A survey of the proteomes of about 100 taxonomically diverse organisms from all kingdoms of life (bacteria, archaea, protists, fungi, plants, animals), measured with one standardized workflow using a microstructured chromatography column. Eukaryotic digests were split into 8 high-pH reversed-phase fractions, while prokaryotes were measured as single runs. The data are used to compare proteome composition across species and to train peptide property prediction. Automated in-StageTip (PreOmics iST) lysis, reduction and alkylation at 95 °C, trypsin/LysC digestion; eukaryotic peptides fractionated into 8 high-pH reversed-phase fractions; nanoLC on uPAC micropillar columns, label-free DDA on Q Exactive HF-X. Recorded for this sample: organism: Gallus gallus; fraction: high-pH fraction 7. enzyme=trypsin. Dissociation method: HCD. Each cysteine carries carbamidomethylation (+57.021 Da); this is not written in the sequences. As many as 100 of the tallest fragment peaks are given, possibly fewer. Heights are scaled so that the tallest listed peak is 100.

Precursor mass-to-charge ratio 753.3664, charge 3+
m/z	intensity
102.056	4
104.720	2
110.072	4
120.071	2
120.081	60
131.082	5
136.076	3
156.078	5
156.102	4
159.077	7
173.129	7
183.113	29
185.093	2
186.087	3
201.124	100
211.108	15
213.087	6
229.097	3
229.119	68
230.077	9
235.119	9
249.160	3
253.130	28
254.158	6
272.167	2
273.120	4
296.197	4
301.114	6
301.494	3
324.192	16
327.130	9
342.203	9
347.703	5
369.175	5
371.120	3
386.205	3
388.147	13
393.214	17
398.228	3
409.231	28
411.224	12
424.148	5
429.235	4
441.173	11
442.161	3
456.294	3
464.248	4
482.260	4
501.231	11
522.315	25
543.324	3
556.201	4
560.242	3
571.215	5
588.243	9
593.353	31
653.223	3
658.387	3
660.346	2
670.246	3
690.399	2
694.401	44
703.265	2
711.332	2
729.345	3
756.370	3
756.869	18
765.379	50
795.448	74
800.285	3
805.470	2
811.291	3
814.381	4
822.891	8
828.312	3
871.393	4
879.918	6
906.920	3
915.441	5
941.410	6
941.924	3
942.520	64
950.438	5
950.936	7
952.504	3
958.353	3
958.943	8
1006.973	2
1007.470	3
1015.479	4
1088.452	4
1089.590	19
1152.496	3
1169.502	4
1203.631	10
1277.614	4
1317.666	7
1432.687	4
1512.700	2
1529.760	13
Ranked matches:
1. EVLSANDPDNNFFTTAIRPH (near certain)
Explained intensity: 84%; Source protein: Sterol-4-alpha-carboxylate 3-dehydrogenase, decarboxylating (NSDHL, A0A8V0YP23); Position in protein: 154-173; Taxon: Gallus gallus; Measured neutral mass: 2257.077 Da; Cleavage: one end was not made by the enzyme; Stretches of unproven order: E1-V2
Fragment ions:
* 156.078 = y1
* 253.130 = y2
* 409.231 = y3
* 522.315 = y4
* 593.353 = y5
* 694.401 = y6
* 347.703 = y6^2+
* 795.448 = y7
* 398.228 = y7^2+
* 942.520 = y8
* 1089.590 = y9
* 1203.631 = y10
* 1317.666 = y11
* 1432.687 = y12
* 1529.760 = y13
* 765.379 = y13^2+
* 822.891 = y14^2+
* 879.918 = y15^2+
* 915.441 = y16^2+
* 958.943 = y17^2+
* 1015.479 = y18^2+
* 229.119 = b2
* 342.203 = b3
* 429.235 = b4
* 729.345 = b7
* 941.410 = b9
* 1169.502 = b11
* 235.119 = y2-H2O
* 756.370 = y13-H2O^2+
* 756.869 = y13-NH3^2+
* 814.381 = y14-NH3^2+
* 871.393 = y15-NH3^2+
* 906.920 = y16-NH3^2+
* 950.438 = y17-NH3^2+
* 1006.973 = y18-NH3^2+
* 211.108 = b2-H2O
* 324.192 = b3-H2O
* 411.224 = b4-H2O
* 482.260 = b5-H2O
* 711.332 = b7-H2O
* 1152.496 = b11-NH3
* 102.056 = a1
* 201.124 = a2
* 131.082 = internal-SA-CO
* 159.077 = internal-SA
* 185.093 = internal-DP-CO
* 186.087 = internal-AN
* 213.087 = internal-DP
* 230.077 = internal-ND
* 273.120 = internal-SAN
* 301.114 = internal-AND
* 327.130 = internal-NDP
* 386.205 = internal-LSAN
* 388.147 = internal-SAND
* 441.173 = internal-PDNN
* 588.243 = internal-PDNNF
* 110.072 = immonium H
* 120.081 = immonium F
* 950.936 = y17-NH3^2+ iso1
* 1007.470 = y18-NH3^2+ iso1